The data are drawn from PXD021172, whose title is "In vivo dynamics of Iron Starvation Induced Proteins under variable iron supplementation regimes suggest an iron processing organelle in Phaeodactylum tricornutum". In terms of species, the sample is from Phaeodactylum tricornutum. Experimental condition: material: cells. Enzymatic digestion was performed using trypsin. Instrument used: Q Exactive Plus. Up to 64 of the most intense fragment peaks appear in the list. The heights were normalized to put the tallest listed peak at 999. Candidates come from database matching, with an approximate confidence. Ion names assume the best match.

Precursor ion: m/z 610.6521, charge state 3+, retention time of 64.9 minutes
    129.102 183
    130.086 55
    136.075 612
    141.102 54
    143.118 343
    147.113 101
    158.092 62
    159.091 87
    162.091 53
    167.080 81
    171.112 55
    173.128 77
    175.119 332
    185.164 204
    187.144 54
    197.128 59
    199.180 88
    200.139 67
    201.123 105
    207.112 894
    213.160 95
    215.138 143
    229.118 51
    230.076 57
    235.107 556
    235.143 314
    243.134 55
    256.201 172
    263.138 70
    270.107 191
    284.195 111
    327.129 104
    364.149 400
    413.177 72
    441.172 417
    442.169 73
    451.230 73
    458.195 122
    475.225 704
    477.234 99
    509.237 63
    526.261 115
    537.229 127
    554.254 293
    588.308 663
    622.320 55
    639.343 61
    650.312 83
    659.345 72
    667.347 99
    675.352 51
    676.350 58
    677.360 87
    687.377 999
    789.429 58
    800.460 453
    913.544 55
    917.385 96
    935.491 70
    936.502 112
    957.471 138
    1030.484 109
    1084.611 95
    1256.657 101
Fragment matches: y1+ 175.119, y4+ 475.225, y5+ 588.308, y6+ 687.377, y7+ 800.460, y8+ 913.544, y10+ 1084.611, y11+ 1256.657, y12++ 677.360, b2+ 235.107, b3+ 364.149, b4+ 477.234, b9+ 1030.484, y1-NH3+ 158.092, y4-NH3+ 458.195, a2+ 207.112, internal-IG-CO 143.118, internal-IG 171.112, internal-IV-CO 185.164, internal-IV 213.160, internal-EL-CO 215.138, internal-D[Carbamidomethyl]G 230.076, internal-EL 243.134, internal-PD[Carbamidomethyl] 270.107, internal-PD[Carbamidomethyl]G 327.129, internal-PD[Carbamidomethyl]GN 441.172, internal-PD[Carbamidomethyl]GNI 554.254
Leading candidate: SFELPD[Carbamidomethyl]GNIIVIGNER (prob. 0.75)
Observed mass: 1828.934 Da